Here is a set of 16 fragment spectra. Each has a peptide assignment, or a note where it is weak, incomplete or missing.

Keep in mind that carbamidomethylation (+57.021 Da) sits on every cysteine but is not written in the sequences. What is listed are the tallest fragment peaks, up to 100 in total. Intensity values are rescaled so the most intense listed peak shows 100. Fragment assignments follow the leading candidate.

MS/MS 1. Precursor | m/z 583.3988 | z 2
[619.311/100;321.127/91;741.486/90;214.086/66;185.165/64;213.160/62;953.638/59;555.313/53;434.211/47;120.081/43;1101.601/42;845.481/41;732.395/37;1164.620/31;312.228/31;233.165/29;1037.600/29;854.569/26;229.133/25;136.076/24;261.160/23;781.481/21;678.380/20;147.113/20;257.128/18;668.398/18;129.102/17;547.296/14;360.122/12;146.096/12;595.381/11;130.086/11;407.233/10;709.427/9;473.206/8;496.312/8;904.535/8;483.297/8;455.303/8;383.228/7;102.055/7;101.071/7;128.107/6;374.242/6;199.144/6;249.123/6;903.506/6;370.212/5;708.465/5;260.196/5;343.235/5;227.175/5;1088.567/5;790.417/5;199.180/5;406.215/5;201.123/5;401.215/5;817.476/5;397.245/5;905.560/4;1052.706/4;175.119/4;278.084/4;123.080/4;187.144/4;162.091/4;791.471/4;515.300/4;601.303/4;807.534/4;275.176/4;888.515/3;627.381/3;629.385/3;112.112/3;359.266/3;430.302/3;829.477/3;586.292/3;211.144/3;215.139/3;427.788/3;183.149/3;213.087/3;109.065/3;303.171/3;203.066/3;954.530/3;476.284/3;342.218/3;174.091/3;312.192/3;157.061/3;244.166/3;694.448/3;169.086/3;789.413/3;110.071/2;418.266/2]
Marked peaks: y_1-H2O 129.102; y_1-NH3 130.086; y_1 147.113; a_2 185.165; b_2 213.160; int LPT 312.192; b_3 312.228; y_3 359.266; int PTLA 383.228; y_8²⁺ 427.788; y_4 430.302; int PTLAL 496.312; int PTLALV 595.381; y_7 741.486; b_8 807.534; y_8 854.569; y_9 953.638; y_10 1052.706
Sequence: IVVLPTLALVK, probability 90%
PTMs: none; Explained intensity: 29%; Order not fixed by the main ion series: P5-L7, L9-V10

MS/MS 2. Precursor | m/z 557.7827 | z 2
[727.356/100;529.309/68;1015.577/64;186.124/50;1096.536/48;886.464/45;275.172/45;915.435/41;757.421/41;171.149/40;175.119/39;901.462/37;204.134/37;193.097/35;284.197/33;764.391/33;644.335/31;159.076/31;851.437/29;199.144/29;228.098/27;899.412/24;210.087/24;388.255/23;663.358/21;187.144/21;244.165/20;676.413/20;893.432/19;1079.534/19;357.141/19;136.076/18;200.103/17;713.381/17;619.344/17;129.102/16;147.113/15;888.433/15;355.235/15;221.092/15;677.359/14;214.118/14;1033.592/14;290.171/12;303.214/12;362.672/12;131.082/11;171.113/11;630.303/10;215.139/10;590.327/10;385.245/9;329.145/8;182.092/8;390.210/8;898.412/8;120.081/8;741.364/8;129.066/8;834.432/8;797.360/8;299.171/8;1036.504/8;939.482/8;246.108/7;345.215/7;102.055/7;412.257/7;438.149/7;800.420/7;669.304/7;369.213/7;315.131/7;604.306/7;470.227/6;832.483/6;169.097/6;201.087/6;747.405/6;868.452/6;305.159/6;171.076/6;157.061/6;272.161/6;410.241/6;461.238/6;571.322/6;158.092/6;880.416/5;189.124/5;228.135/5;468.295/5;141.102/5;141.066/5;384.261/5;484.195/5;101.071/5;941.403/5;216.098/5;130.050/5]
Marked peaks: none made
Sequence: no reliable match

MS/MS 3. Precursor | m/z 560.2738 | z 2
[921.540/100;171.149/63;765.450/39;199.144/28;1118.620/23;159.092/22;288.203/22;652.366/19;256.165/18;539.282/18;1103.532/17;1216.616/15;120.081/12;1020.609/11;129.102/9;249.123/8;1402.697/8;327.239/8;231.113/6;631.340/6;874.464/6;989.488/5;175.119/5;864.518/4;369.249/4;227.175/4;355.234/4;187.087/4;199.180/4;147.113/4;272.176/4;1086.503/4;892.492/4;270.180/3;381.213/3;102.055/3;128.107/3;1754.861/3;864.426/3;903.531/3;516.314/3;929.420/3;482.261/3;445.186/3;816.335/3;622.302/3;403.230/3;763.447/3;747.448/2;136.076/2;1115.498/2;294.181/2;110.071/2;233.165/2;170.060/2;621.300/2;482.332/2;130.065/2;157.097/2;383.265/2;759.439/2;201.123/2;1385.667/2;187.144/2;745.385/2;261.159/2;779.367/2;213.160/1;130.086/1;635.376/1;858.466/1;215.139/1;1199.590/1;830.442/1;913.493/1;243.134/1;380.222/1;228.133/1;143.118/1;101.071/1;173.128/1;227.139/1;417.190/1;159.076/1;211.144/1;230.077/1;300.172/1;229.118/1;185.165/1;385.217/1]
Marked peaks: none made
Sequence: not identified

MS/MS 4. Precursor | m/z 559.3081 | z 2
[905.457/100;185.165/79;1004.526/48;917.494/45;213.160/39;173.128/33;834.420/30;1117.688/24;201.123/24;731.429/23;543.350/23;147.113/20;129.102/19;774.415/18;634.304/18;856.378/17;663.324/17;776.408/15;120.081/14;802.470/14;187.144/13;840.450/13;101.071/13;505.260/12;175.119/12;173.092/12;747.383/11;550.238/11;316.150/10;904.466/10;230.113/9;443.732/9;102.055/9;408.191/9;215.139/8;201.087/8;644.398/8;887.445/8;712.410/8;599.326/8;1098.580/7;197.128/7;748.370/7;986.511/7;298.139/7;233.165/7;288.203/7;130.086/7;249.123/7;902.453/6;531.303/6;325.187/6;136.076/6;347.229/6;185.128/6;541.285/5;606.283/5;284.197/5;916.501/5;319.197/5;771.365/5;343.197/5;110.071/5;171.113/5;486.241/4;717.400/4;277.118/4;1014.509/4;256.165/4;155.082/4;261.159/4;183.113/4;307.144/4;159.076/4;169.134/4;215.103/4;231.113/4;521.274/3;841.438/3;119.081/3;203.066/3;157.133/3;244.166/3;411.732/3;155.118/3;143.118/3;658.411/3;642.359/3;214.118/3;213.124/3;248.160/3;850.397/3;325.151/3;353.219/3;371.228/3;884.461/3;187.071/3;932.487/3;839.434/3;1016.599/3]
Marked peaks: immonium E 102.055; y_1-H2O 129.102; y_1-NH3 130.086; y_1 147.113; a_2 185.165; b_2 213.160; y_2 248.160; b_3 284.197; y_3 319.197; b_4-H2O 353.219; b_4 371.228; y_5 505.260; y_6 634.304; y_7 747.383; y_8 834.420; y_9-H2O 887.445; y_9 905.457; y_10-H2O 986.511; y_10 1004.526
Sequence: LVASIEGEATK, probability 99%
PTMs: none; Explained intensity: 39%; Order not fixed by the main ion series: G7-E8

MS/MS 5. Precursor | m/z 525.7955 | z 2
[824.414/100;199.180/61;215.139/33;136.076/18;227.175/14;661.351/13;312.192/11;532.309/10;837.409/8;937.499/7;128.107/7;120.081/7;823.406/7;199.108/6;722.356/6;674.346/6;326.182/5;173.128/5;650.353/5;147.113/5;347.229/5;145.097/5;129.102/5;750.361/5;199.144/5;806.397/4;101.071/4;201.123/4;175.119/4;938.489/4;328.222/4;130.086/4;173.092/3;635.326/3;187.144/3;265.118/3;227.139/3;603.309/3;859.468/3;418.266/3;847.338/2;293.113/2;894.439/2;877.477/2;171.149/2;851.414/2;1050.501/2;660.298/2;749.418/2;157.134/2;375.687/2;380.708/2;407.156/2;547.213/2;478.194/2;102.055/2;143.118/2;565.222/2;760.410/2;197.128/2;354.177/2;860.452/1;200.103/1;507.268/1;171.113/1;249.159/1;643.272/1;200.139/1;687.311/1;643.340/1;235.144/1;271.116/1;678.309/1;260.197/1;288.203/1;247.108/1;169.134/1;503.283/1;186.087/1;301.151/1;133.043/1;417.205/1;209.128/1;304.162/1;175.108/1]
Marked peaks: none made
Sequence: none found

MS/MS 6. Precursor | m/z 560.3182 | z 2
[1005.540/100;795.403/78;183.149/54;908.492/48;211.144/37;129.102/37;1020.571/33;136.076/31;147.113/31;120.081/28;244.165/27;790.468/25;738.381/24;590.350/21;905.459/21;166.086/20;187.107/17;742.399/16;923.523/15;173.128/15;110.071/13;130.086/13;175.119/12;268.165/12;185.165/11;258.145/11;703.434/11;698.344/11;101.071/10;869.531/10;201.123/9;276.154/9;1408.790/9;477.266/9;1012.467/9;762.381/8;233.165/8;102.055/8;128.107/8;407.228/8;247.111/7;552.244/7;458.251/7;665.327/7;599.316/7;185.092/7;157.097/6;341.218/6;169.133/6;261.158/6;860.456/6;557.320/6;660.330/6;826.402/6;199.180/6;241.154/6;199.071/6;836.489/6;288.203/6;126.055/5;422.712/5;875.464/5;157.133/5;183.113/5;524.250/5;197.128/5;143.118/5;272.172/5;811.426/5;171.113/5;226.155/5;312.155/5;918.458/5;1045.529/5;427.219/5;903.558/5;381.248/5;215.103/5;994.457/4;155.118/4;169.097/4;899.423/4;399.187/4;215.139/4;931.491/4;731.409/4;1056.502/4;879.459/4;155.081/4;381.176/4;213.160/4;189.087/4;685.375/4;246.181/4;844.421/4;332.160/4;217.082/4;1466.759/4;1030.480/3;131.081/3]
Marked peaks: a_1 102.055; y_1-H2O 129.102; y_1-NH3 130.086; y_1 147.113; a_2 189.087; b_2-H2O 199.071; b_2 217.082; y_2 246.181; b_3-H2O 312.155; b_4-H2O 399.187; y_5 477.266; y_6 590.350; y_7 703.434; y_8 790.468; y_9 903.558
Sequence: ESLSILSSGVK, probability 90%
PTMs: none; Explained intensity: 16%; Order not fixed by the main ion series: E1-S2, S7-G9
Looks chimeric with: LPLGPAYYPK, 2+, precursor 559.82. Ions: b_2 211.144; y_2 244.165; b_4 381.248; y_3 407.228; y_6 738.381; y_7 795.403; b_8 875.464; y_8 908.492; y_9 1005.540

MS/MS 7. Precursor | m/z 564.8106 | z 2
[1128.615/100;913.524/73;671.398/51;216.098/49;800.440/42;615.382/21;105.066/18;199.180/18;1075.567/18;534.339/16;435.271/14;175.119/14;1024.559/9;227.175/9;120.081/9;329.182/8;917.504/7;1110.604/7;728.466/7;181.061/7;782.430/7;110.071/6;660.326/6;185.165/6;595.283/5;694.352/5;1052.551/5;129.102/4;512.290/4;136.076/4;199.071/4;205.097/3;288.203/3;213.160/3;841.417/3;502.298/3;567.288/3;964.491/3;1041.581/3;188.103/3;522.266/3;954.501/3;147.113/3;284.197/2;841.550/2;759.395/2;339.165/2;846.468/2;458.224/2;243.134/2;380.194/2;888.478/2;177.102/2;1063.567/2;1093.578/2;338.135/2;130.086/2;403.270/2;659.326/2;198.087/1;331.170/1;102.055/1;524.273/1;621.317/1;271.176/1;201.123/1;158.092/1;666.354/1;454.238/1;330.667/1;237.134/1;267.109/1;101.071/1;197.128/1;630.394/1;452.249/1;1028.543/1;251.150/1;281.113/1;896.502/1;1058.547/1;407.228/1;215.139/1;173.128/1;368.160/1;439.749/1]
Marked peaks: none made
Sequence: no reliable match

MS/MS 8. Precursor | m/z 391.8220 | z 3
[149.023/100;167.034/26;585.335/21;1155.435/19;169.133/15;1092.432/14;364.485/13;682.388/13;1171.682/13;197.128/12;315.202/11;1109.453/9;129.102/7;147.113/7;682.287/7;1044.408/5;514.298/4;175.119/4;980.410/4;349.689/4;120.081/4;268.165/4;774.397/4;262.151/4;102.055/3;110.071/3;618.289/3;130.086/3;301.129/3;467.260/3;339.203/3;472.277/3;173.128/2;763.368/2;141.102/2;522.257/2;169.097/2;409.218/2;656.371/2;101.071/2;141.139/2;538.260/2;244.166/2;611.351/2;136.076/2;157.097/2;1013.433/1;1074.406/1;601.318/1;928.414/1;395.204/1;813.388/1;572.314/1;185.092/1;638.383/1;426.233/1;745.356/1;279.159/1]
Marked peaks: none made
Sequence: unidentified

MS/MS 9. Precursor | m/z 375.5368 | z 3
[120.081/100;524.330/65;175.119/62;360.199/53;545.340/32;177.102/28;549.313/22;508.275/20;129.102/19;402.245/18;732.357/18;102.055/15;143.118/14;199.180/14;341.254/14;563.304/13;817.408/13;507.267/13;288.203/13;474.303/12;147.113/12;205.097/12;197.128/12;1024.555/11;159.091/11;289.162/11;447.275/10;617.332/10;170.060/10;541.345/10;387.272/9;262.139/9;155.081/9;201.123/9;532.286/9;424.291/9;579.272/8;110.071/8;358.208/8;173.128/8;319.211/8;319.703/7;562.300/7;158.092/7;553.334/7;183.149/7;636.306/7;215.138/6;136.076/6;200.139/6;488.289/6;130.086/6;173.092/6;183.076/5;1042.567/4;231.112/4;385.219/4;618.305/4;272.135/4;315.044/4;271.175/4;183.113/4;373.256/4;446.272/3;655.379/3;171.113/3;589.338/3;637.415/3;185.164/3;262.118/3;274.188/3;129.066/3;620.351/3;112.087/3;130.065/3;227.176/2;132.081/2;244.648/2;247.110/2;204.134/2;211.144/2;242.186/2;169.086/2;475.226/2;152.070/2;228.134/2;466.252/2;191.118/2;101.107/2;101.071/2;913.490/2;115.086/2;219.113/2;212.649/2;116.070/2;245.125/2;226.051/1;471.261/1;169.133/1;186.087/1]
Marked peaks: none made
Sequence: not identified

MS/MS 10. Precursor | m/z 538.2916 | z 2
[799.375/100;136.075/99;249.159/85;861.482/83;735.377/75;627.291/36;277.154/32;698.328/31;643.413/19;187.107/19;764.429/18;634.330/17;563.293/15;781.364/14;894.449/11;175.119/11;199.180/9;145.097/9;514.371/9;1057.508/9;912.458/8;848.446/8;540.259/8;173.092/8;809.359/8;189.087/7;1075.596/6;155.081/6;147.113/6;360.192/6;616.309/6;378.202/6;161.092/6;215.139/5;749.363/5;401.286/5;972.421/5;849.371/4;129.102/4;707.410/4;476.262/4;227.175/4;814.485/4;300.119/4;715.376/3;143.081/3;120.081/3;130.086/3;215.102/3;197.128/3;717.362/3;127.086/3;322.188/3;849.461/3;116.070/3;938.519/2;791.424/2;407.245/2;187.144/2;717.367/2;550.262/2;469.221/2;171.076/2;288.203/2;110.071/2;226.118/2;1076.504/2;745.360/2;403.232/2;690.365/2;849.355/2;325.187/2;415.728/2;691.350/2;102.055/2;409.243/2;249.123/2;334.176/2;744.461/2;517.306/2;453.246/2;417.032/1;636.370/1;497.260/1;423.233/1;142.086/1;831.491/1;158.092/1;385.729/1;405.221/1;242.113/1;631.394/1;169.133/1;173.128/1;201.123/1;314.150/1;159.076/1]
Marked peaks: y_1-H2O 129.102; y_1-NH3 130.086; immonium Y 136.075; y_1 147.113; a_2 187.107; b_2 215.102; int PGA 226.118; int VPGA 325.187; y_3 409.243; int PGAVQ 453.246; int PGAVQY 616.309; y_5 636.370; y_6 707.410; y_7 764.429; y_8 861.482
Sequence: DVPGAVQYVK, probability 75%; alternatively none of these, probability 25%

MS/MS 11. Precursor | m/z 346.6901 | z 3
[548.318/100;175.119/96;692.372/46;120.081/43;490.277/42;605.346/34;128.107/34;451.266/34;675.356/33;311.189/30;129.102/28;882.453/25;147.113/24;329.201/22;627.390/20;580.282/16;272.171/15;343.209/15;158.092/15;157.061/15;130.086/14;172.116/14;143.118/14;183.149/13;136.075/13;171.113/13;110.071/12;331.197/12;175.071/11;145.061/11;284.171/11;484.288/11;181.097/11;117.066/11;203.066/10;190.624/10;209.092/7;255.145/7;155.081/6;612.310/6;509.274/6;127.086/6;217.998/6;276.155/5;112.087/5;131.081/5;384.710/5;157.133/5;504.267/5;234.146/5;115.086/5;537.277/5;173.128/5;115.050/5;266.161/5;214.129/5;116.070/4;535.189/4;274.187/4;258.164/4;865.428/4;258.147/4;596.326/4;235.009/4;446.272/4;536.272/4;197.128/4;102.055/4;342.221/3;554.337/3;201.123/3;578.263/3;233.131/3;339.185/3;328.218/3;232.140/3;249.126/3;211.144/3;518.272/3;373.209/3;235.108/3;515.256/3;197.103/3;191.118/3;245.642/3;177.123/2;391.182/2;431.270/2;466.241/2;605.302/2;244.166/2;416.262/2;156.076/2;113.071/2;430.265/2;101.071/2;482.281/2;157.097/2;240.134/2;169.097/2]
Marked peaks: none made
Sequence: none found

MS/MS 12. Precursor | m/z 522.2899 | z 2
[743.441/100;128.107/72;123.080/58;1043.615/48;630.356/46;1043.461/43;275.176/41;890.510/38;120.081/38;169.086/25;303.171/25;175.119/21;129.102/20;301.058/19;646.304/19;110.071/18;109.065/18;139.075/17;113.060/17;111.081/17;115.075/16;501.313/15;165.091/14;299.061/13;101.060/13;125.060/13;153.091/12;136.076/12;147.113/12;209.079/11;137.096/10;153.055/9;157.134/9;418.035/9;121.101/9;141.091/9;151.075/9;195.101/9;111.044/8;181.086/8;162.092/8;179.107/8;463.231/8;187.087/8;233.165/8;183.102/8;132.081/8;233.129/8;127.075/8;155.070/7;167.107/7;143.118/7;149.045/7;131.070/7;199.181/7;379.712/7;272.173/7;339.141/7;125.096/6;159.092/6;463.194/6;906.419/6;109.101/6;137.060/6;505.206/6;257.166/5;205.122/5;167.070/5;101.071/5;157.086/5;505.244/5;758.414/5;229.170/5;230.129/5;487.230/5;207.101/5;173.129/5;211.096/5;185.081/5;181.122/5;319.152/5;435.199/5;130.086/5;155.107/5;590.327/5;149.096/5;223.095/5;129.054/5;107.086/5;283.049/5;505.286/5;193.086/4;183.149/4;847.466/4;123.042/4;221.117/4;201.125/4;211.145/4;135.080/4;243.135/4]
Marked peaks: none made
Sequence: not identified

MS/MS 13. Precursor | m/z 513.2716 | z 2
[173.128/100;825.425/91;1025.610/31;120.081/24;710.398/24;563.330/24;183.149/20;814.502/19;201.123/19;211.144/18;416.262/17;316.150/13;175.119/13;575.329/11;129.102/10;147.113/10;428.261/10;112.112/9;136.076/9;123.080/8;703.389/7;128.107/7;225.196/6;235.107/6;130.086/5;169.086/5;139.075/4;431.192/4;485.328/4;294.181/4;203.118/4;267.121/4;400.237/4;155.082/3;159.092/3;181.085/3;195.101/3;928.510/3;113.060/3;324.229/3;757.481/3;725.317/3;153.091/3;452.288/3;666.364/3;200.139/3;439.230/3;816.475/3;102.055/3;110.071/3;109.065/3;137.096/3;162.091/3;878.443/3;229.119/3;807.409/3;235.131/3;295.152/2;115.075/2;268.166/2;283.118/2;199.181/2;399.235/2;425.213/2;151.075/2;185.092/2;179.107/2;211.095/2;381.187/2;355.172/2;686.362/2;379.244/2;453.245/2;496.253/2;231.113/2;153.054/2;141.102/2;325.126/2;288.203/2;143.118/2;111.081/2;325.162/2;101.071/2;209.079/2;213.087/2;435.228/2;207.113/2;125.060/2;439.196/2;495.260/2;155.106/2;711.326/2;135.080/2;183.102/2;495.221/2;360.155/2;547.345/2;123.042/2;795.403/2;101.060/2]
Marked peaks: none made
Sequence: none found

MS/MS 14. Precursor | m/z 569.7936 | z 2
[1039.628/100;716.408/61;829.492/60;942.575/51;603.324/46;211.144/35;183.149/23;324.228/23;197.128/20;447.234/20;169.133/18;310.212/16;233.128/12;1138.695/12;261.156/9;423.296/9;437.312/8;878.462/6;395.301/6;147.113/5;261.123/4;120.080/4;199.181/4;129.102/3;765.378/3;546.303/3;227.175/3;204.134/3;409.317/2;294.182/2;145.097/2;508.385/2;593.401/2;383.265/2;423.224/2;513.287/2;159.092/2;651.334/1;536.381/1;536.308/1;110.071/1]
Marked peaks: none made
Sequence: no reliable match

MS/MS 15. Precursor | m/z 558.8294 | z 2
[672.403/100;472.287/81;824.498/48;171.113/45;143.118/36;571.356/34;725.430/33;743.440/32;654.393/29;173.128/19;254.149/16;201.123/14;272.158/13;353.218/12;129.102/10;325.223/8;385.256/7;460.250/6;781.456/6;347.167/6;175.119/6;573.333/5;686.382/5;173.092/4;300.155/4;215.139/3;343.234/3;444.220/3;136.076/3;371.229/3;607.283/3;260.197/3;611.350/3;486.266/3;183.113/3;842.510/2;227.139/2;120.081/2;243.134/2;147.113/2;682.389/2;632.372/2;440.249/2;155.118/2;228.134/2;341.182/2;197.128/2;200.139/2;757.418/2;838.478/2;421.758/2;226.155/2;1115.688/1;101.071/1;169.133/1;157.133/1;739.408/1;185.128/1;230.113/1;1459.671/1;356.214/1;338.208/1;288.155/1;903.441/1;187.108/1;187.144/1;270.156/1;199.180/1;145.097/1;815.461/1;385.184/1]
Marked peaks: none made
Sequence: not identified

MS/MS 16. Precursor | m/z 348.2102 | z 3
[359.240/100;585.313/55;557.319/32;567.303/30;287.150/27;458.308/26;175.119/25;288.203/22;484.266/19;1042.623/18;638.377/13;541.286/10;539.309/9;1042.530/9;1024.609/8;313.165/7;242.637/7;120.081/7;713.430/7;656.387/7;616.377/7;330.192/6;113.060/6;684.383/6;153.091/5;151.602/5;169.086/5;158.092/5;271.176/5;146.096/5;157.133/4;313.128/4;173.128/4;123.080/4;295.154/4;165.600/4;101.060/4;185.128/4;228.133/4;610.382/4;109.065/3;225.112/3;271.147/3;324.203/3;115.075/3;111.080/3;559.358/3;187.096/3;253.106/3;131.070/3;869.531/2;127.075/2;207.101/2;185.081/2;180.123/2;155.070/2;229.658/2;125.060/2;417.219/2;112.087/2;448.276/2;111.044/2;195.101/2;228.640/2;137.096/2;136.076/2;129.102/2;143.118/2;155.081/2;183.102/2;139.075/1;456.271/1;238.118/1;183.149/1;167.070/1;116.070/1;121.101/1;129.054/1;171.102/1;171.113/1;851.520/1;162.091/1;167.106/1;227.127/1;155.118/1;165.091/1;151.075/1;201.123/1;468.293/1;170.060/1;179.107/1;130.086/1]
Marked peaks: none made
Sequence: unknown

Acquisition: Sample source (organism): Nicotiana benthamiana. The protein sample was treated with trypsin for digestion. Fragments with a clear isotope pattern were recalculated as singly charged ions.